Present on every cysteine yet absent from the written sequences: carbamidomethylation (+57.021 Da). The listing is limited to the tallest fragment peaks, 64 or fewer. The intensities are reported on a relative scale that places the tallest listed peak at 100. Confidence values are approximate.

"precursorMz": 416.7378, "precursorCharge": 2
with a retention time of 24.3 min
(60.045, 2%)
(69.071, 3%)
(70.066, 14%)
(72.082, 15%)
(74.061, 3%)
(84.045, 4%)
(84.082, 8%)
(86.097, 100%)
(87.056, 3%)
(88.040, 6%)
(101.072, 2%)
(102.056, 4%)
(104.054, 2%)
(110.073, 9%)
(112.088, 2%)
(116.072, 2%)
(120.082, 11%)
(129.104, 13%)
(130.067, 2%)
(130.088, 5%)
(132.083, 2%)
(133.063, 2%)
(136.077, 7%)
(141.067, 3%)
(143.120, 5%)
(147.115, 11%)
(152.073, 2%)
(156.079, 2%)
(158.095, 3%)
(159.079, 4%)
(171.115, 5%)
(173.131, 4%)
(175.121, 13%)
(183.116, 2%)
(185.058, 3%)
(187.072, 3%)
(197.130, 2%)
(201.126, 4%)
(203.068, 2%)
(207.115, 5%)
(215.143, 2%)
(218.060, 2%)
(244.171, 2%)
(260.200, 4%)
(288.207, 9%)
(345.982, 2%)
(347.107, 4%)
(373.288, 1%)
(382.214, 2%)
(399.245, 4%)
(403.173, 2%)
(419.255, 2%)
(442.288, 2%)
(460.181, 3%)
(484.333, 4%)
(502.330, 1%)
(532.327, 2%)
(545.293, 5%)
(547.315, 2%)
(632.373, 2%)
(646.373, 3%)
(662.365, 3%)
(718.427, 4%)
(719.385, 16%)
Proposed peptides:
- IGCELLK, 0.80
- LGCELLK, 0.15
Leucine and isoleucine cannot be told apart here.
Neutral mass: 831.461 Da
Explained peaks under the best match: 86.10 is imm L/I, 719.39 is y6, 129.10 is y1-18, 147.12 is y1, 84.08 is imm K-17, 171.12 is b2, 143.12 is a2, 130.09 is y1-17, 102.06 is imm E, 347.11 is internal GCE, 84.05 is imm E-18, 260.20 is y2, 662.37 is y5, 373.29 is y3, 502.33 is y4

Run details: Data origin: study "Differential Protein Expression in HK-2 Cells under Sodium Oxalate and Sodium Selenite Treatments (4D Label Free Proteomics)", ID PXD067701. Species of origin: Homo sapiens. Urea lysis, FASP trypsin digestion; nanoLC (EASY nLC 1200, 30 cm C18, 150 min gradient) on Q Exactive HF-X, data-dependent acquisition, HCD top 60. Sample details: strain: HK-2; material: cells. Protease used: trypsin. Precursor fragmentation: HCD.